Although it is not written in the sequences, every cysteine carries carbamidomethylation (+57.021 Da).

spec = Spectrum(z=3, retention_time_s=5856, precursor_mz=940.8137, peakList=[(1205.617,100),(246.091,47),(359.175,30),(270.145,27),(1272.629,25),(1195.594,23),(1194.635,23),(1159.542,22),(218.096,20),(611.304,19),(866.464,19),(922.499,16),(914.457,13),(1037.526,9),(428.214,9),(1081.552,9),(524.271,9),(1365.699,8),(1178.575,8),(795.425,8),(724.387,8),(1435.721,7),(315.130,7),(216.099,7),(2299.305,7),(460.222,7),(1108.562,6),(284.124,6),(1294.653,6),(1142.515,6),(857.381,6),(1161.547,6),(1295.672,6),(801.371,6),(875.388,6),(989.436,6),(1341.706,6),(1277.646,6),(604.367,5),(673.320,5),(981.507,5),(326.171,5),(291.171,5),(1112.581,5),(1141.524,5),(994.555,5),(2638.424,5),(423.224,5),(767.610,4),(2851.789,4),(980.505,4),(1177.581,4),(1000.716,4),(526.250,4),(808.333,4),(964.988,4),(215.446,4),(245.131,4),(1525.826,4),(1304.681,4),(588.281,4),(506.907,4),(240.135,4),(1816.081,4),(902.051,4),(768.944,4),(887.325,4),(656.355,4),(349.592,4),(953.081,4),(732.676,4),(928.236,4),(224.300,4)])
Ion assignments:
216.10  internal SQ
218.10  a2
245.13  internal MI
246.09  b2
284.12  internal PAD
315.13  internal QAD
359.18  b3
460.22  b4
588.28  b6
604.37  y6
857.38  b9-NH3
922.50  y9
989.44  b10
1037.53  y10
1108.56  y11
1141.52  b12-H2O
1142.52  b12-NH3
1159.54  b12
1205.62  y12
1272.63  b13
1304.68  y13
1435.72  y14
Top hit: NMITGASQADVALIMVPADGNFTTAIAK
Probability correct: 99%
Runners-up: -
Precursor error: -0.2 ppm
Share of listed intensity explained: 49%
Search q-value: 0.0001
From protein: Elongation factor 1-alpha (AK812_SmicGene14559, A0A1Q9E562)
Measured neutral mass: 2819.419 Da

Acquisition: Peptides were produced with trypsin as the protease. The peptides were measured on Q Exactive.